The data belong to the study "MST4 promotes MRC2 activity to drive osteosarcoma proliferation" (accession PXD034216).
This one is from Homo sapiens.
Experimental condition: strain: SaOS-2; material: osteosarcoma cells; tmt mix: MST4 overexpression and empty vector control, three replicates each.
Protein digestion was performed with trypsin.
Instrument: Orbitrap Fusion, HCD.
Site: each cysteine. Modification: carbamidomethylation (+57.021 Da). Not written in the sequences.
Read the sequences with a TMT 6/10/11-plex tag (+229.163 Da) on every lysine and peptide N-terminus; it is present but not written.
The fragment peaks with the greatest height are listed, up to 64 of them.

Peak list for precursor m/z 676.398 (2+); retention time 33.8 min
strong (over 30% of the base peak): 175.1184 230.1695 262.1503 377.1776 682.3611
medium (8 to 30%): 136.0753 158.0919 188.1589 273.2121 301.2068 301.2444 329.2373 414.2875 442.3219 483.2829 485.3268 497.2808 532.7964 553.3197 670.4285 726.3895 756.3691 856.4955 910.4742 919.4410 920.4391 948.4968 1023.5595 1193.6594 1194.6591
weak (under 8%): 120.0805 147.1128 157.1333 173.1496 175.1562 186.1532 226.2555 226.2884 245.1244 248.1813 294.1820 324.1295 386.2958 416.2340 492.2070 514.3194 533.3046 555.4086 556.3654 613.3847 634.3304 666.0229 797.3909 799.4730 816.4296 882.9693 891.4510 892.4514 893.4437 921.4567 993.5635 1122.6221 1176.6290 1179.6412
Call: VILDEGHAIR
P(correct): 0.99
Lower-ranked matches: -
Modifications: only the fixed ones
Formula: C57[13C]4H103N16[15N]O17
Calculated mass: 1350.7822 Da
Intensity explained: 45%
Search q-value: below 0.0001
Protein match: Helicase-like transcription factor (HLTF, Q14527)
Species: Homo sapiens
Order not fixed by the main ion series: none
Labelled peaks: 175.1184 y1, 553.3197 y5, 682.3611 y6, 797.3909 y7, 910.4742 y8, 1023.5595 y9, 329.2373 b1, 442.3219 b2, 555.4086 b3, 670.4285 b4, 799.4730 b5, 856.4955 b6, 993.5635 b7, 497.2808 b7^2, 532.7964 b8^2, 158.0919 y1-NH3, 892.4514 y8-H2O, 893.4437 y8-NH3, 301.2444 a1, 324.1295 internal-EGH, 230.1695 whole tag